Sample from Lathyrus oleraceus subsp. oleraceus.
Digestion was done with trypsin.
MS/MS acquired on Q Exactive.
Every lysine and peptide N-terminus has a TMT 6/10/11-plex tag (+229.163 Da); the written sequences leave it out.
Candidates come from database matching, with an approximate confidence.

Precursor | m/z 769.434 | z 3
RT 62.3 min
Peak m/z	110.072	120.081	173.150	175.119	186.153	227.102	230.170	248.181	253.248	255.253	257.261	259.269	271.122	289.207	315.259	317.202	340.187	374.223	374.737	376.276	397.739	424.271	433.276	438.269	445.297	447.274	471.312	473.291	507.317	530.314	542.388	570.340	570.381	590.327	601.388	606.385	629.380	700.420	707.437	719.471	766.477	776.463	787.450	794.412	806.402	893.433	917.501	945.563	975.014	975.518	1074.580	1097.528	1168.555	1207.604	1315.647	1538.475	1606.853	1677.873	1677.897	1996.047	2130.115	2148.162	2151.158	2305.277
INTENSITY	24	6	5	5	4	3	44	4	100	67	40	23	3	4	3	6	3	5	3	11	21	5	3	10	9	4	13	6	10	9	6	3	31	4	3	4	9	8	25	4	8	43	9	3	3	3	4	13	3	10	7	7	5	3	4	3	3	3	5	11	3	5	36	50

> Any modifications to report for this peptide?
No, none.

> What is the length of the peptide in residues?
18 amino acid residues.

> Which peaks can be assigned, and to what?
[(230.170, "cleaved tag"), (945.563, "y6"), (376.276, "y1"), (975.518, "b9"), (507.317, "y2"), (530.314, "b4"), (787.450, "b7"), (629.380, "b5"), (445.297, "a3"), (700.420, "b6"), (1074.580, "b10"), (317.202, "b1"), (473.291, "b3"), (374.223, "b2"), (1677.897, "y13"), (289.207, "a1"), (606.385, "y3"), (917.501, "y15++"), (719.471, "y4"), (601.388, "a5"), (794.412, "b14++"), (1606.853, "y12")]

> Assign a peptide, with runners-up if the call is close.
{"SGVGVASMGVMRPELVMK": "confident, 99%"}

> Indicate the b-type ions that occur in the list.
b1, b2, b3, b4, b5, b6, b7, b9, b10 and b14.